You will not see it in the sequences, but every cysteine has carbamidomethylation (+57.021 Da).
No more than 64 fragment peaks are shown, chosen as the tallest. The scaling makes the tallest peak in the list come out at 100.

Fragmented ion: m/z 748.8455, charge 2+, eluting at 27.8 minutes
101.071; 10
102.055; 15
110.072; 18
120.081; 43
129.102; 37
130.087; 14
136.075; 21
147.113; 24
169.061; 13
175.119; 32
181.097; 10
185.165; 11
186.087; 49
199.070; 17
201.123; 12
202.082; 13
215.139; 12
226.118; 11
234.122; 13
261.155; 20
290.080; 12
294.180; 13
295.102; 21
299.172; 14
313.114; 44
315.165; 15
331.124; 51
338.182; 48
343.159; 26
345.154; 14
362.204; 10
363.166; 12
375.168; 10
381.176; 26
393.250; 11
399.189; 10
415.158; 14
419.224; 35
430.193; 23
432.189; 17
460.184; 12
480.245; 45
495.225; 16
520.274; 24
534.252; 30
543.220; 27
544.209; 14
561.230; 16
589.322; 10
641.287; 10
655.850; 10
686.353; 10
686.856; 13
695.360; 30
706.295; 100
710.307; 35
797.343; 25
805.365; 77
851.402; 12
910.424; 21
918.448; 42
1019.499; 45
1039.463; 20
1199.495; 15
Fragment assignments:
147.113,y1 +K
261.155,y2 +N
362.204,y3 +T
419.224,y4 +G
534.252,y5 +D
706.295,y7 +GD
805.365,y8 +V
918.448,y9 +L
1019.499,y10 +T
331.124,b3 +ESN
129.102,y1-H2O
130.087,y1-NH3
199.070,b2-H2O
313.114,b3-H2O
460.184,b4-H2O
561.230,b5-H2O
102.055,a1
202.082,int. SN
215.139,int. TL
345.154,int. NFT-H2O
363.166,int. NFT
120.081,immonium F
Interpretation: ESNFTLVGDDGTNK - 0.99
Formula: C62H97N17O26 | Calculated monoisotopic mass: 1495.6791 Da | Order not fixed by the main ion series: E1-N3, G8-D9

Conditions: The biological source of the sample is Homo sapiens. Sample conditions: run type: fraction series; strain: MHCC97H; material: cells; health: hepatocellular carcinoma; method: Q Exactive, data-dependent LC-MS/MS. Peptides were fragmented with HCD.